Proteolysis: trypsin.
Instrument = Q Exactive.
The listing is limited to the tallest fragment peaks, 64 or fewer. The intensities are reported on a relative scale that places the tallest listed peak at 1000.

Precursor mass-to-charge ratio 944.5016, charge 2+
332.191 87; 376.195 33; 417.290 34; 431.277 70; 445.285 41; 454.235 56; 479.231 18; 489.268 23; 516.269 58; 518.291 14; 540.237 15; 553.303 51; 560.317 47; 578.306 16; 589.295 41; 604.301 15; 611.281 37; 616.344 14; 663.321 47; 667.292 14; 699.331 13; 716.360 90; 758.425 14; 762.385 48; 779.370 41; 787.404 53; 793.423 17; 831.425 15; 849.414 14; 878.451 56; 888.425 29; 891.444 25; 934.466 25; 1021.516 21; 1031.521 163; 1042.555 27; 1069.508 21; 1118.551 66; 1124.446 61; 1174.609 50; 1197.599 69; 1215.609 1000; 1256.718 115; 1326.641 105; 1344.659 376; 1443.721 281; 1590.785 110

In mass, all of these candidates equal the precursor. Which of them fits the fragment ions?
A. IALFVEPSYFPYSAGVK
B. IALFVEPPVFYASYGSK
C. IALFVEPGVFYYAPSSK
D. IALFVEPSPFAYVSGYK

Choice D (IALFVEPSPFAYVSGYK). b and y ions matched in the spectrum: 8 for A, 8 for B, 7 for C and 13 for D.

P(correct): 99%
Matched peaks:
- 417.290: a4+
- 445.285: b4+
- 454.235: y4+
- 479.231: PFAY internal
- 516.269: y9++
- 553.303: y5+
- 699.331: y6-NH3+
- 716.360: y6+
- 787.404: y7+
- 934.466: y8+
- 1031.521: y9+
- 1118.551: y10+
- 1197.599: y11-H2O+
- 1215.609: y11+
- 1326.641: y12-H2O+
- 1344.659: y12+
- 1443.721: y13+
- 1590.785: y14+